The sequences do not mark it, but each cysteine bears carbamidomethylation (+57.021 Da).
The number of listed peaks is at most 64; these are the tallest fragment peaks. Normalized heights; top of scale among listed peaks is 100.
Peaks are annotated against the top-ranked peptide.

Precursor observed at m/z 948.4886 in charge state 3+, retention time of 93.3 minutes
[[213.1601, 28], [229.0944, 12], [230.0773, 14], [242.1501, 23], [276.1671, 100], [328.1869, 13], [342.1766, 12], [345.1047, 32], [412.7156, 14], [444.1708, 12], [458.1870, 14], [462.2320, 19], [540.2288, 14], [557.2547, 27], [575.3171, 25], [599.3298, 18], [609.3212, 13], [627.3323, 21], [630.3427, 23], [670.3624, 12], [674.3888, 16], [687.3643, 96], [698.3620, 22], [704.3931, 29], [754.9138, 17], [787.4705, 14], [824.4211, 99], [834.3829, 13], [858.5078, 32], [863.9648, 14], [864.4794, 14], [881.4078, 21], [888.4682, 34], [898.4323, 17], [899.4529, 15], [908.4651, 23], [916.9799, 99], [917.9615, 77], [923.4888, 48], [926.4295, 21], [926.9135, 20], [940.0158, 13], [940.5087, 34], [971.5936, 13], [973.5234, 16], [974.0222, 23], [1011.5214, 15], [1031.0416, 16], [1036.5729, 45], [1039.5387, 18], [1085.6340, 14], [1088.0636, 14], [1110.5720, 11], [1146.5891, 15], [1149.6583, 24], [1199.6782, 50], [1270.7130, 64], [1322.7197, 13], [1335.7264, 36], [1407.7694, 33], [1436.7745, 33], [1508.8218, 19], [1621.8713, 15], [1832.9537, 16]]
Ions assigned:
m/z 213.16: b2
m/z 229.09: int(NN)
m/z 230.08: int(DN)
m/z 328.19: b3
m/z 342.18: int(LNN)
m/z 345.10: int(DND)
m/z 412.72: y7++
m/z 458.19: int(DNDL)
m/z 540.23: b5-NH3
m/z 557.25: b5
m/z 630.34: y5
m/z 687.36: y6
m/z 824.42: y7
m/z 881.41: b8-NH3
m/z 888.47: y16++
m/z 898.43: b8
m/z 908.47: y17-NH3++
m/z 916.98: y17++
m/z 923.49: y8
m/z 973.52: y18++
m/z 974.02: y18++ iso1
m/z 1011.52: b9
m/z 1036.57: y9
m/z 1149.66: y10
m/z 1335.73: y12
m/z 1436.77: y13
m/z 1832.95: y17
Putative peptide: IVDNDLNNIGPNQTGEILVHGPQVMR (99%)
Elemental formula: C121H199N37O40S | Precursor error: +1.5 ppm | Share of listed intensity explained: 49% | Protein match: Luciferin 4-monooxygenase (101747041, A0A8R1WI92) | Residues: 397-422 | Organism: Bombyx mori | Measured neutral mass: 2842.444 Da | Stretches of unproven order: I1-V2, N4-D5, L6-N8, P11-Q13, G15-E16, P22-R26
Probably mixed in: VAAFTHANNIALVIADTR, charge 2, m/z 949.02; its peaks: b3 242.15, y2 276.17, y4 462.23, y5 575.32, b6 627.33, y6 674.39, b7 698.36, y7 787.47, y8 858.51, y9 971.59, b10 1039.54, y10 1085.63, b11 1110.57, y11 1199.68, y12 1270.71, b13 1322.72, y13 1407.77, y14 1508.82, b16 1621.87

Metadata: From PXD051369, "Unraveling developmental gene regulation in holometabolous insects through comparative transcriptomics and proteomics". This one is from Bombyx mori. Conditions of this sample: material: whole animal; time: egg, freshly laid (white); stage: egg. Cleavage enzyme: trypsin. The measurements used Orbitrap Exploris 480 as the mass spectrometer and HCD for fragmentation.